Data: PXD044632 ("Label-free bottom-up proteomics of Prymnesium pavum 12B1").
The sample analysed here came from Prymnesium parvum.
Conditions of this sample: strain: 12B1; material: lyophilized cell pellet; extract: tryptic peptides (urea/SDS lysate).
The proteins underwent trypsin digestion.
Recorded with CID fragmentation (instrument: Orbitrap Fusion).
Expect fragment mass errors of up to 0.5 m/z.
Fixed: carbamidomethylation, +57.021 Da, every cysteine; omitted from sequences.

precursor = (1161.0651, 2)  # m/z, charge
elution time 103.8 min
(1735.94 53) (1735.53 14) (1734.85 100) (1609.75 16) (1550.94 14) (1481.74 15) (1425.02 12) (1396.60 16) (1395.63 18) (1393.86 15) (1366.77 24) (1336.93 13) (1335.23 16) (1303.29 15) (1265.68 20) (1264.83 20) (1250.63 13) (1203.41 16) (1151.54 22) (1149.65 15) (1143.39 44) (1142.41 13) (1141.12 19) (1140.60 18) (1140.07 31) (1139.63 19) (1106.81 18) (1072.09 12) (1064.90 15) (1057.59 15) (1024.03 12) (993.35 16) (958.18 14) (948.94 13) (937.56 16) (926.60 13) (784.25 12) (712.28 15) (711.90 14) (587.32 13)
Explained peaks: 587.32 is b5, 926.60 is b8, 1057.59 is b9, 1264.83 is y13, 1265.68 is y13 isotope, 1395.63 is y14, 1396.60 is y14 isotope, 1734.85 is y17
Proposed peptide: LAECIPELMGGSADLTTSNLTK
P(correct): 0.60
Alternative assignments: something unlisted (0.40)
Neutral mass: 2320.116 Da